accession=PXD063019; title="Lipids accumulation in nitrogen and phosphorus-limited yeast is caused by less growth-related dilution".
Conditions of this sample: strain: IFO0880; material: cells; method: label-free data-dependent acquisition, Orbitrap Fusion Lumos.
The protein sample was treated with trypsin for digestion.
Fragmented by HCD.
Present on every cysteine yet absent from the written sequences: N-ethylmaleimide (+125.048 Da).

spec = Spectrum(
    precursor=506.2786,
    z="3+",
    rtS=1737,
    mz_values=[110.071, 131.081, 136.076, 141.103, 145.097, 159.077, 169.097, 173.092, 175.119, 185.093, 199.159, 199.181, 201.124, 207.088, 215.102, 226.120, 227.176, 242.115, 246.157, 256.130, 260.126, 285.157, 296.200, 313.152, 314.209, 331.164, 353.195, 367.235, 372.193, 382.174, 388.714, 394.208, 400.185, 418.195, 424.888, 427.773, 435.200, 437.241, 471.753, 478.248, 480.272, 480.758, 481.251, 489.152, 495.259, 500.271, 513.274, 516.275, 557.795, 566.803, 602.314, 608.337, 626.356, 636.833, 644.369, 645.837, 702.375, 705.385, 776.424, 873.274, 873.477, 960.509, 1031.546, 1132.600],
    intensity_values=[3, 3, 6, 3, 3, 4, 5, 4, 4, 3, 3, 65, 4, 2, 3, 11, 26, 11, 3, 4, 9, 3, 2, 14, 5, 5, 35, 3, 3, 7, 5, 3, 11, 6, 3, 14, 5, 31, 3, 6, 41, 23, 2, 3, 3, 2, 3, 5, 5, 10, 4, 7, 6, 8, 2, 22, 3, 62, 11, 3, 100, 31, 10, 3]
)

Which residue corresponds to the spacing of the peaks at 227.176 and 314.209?
The match is serine (S): gap 87.033, residue mass 87.032.

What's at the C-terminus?
That is arginine (R).

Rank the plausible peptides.
IISATASPAPQPHAR
Probability correct: 0.99

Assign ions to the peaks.
110.071: imm(H)
131.081: internal SA-28
141.103: internal PA-28
145.097: internal AT-28
159.077: internal SA
169.097: internal PA
173.092: internal AT
175.119: y1
185.093: internal SP
199.181: a2
201.124: internal IS
226.120: internal PQ
227.176: b2
242.115: internal SAT-18
246.157: y2
256.130: internal ASP
260.126: internal SAT
296.200: b3-18
314.209: b3
331.164: internal SATA
353.195: y6(2+)
367.235: b4-18
388.714: y7(2+)
437.241: y8(2+)
471.753: y9-18(2+)
480.272: y4
480.758: y9(2+)
500.271: precursor-18(3+)
516.275: y10(2+)
557.795: y11-18(2+)
566.803: y11(2+)
602.314: y12(2+)
608.337: y5
626.356: b7-18
636.833: y13-18(2+)
644.369: b7
645.837: y13(2+)
702.375: y14(2+)
705.385: y6
776.424: y7
873.477: y8
960.509: y9
1031.546: y10
1132.600: y11

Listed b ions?
b2, b3 and b7.

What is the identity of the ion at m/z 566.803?
The ion observed at m/z 566.803 is y11(2+). It represents the last 11 residues (TASPAPQPHAR), charge 2+.